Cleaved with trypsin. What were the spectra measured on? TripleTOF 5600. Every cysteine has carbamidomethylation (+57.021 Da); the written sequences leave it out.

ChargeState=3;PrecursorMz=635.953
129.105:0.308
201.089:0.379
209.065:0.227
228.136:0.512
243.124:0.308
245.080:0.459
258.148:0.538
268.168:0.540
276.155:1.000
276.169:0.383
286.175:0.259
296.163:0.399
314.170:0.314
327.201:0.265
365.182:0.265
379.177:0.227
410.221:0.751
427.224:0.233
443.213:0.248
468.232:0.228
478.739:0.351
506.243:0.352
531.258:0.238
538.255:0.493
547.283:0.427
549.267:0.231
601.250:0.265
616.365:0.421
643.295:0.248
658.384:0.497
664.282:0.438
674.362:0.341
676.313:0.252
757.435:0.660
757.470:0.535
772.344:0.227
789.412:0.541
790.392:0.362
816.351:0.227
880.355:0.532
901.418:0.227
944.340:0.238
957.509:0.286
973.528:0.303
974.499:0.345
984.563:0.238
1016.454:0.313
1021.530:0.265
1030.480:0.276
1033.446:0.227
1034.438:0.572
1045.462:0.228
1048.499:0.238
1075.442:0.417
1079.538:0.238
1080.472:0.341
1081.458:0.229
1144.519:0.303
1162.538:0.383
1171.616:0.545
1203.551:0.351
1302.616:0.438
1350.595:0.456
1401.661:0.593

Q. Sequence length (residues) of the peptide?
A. 16 residues long.

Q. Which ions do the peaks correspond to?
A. [(201.089, "b2"), (258.148, "y2-H2O"), (276.155, "y2"), (286.175, "a3"), (296.163, "b3-H2O"), (314.170, "b3"), (538.255, "b5-H2O"), (547.283, "y4"), (676.313, "y5"), (789.412, "y6"), (901.418, "y7-NH3"), (1030.480, "y8-NH3"), (1144.519, "y9-H2O"), (1162.538, "y9"), (1350.595, "y11")]

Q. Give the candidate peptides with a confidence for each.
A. EAINQGMDEELERDEK
Chance of being right: 0.99

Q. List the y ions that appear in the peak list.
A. y2, y4, y5, y6, y9 and y11.

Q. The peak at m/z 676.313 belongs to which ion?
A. The ion y5 gives the peak at m/z 676.313; it corresponds to the last 5 residues (ERDEK), charge 1+.

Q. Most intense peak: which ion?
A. The peak at m/z 276.155 comes from y2, that is, the last 2 residues (EK), charge 1+.

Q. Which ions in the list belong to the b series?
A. b2 and b3.